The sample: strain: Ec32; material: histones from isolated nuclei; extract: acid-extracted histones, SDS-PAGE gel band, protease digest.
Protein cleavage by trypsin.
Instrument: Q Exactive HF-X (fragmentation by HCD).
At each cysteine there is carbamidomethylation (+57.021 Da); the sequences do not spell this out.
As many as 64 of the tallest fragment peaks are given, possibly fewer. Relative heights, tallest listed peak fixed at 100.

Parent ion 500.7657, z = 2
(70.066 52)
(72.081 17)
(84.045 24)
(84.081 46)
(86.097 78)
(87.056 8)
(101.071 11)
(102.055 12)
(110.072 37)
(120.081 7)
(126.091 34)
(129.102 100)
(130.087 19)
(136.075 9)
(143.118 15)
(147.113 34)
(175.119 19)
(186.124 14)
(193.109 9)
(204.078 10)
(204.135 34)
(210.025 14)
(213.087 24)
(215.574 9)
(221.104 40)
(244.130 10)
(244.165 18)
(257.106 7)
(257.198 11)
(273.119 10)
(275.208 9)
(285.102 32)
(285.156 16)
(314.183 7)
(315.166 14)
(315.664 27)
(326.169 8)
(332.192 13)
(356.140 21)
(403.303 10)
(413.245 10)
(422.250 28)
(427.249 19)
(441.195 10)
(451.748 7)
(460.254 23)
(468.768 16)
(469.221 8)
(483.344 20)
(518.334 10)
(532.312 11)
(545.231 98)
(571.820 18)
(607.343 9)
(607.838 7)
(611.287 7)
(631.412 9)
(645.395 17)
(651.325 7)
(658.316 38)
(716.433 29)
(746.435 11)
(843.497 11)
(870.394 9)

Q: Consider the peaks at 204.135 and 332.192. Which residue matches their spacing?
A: Between the peaks lies a gap of 128.057, matching glutamine (Q), for which the residue mass is 128.059.

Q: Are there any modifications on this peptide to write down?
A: Yes, the following: oxidation on M1.

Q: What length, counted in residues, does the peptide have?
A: It contains 9 residues.

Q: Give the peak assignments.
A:
m/z 84.045: immonium Q-NH3
m/z 84.081: immonium K-NH3
m/z 86.097: immonium L/I
m/z 101.071: immonium Q
m/z 110.072: immonium H
m/z 129.102: y1-H2O
m/z 130.087: y1-NH3
m/z 147.113: y1
m/z 186.124: y2-H2O
m/z 204.135: y2
m/z 221.104: b2-CH4SO
m/z 257.106: a2
m/z 285.102: b2
m/z 314.183: y3-H2O
m/z 315.166: y3-NH3
m/z 326.169: b6-H2O(2+)
m/z 332.192: y3
m/z 356.140: b3
m/z 427.249: y8(2+)
m/z 468.768: parent-CH4SO(2+)
m/z 469.221: b4
m/z 532.312: y5
m/z 645.395: y6
m/z 651.325: b6-H2O
m/z 716.433: y7

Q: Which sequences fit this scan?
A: M(+15.99)HALSIQGK
Estimated probability: 99%
Probable second peptide in the scan: ADRSDIPDIDKKK, charge 3, m/z 500.94; its peaks: y2 275.208, y3 403.303, y4 518.334, b5 545.231, y5 631.412, b6 658.316, y7 843.497, b8 870.394